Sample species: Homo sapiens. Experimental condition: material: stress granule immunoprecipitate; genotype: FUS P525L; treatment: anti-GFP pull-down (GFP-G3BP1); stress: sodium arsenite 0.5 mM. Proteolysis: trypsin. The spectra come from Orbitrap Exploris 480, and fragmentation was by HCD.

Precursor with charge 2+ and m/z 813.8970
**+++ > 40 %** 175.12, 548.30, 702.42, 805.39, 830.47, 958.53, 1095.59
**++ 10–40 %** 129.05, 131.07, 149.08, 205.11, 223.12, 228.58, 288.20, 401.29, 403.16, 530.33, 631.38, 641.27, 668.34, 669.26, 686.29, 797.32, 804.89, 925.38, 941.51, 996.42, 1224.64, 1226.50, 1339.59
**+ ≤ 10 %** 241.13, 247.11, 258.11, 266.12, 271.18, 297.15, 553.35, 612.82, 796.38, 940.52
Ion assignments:
- 175.12: y1 +R
- 288.20: y2 +L
- 401.29: y3 +L
- 530.33: y4 +E
- 631.38: y5 +T
- 702.42: y6 +A
- 830.47: y7 +Q
- 958.53: y8 +Q
- 1095.59: y9 +H
- 548.30: y9 2+
- 1224.64: y10 +E
- 612.82: y10 2+
- 403.16: b3 +(pyro)-QYQ
- 669.26: b5 +EH
- 797.32: b6 +Q
- 925.38: b7 +Q
- 996.42: b8 +A
- 1339.59: b11 +TEL
- 271.18: y2-NH3
- 940.52: y8-H2O
- 941.51: y8-NH3
- 668.34: y11-NH3 2+
- 247.11: a2
- 641.27: a5
- 804.89: parent-H2O 2+
- 805.39: parent-NH3 2+
- 258.11: internal QE
- 266.12: internal HQ
Match: (pyro)-QYQEHQQATELLR (prob. 0.99)
Intensity explained: 81%; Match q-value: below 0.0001; From protein: A-kinase anchor protein 9 (AKAP9, Q99996); Species: Homo sapiens